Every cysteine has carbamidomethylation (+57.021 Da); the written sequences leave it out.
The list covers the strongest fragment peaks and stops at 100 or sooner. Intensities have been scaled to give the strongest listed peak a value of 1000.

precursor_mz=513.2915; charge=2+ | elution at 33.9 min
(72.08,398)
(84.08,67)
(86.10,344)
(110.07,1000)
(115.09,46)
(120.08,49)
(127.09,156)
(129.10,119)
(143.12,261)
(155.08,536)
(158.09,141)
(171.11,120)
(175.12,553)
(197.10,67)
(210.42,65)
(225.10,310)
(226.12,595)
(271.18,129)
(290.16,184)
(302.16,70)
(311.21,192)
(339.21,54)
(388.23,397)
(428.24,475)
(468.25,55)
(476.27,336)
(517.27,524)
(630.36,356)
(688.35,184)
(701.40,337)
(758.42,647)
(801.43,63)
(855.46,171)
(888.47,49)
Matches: {"VAPGALEAAAR": "99%"}
PTMs: none
Formula: C44H76N14O14
Monoisotopic mass: 1024.5665 Da
Explained intensity: 68%
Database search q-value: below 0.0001
Protein's organism: Toxoplasma gondii
Neutral mass: 1024.568 Da
Marked peaks: 72.08 [imm V] | 86.10 [imm L/I] | 127.09 [internal PG-CO] | 143.12 [a2] | 155.08 [internal PG] | 158.09 [y1-NH3] | 171.11 [b2] | 175.12 [y1] | 226.12 [internal APG] | 339.21 [internal PGAL] | 388.23 [y4] | 428.24 [y9 2+] | 468.25 [internal PGALE] | 517.27 [y5] | 630.36 [y6] | 701.40 [y7] | 758.42 [y8] | 855.46 [y9]

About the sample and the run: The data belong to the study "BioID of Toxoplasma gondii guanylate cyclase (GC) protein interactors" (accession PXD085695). The biological source of the sample is Toxoplasma gondii RH. Sample conditions: strain: RH; material: tachyzoites (purified from human foreskin fibroblasts); treatment: biotin 160 µM; time: 18 h; medium: D10 medium on human foreskin fibroblasts; extract: streptavidin pull-down of biotinylated proteins, on-bead trypsin digest. Digestion of the proteins employed trypsin. Run on Q Exactive.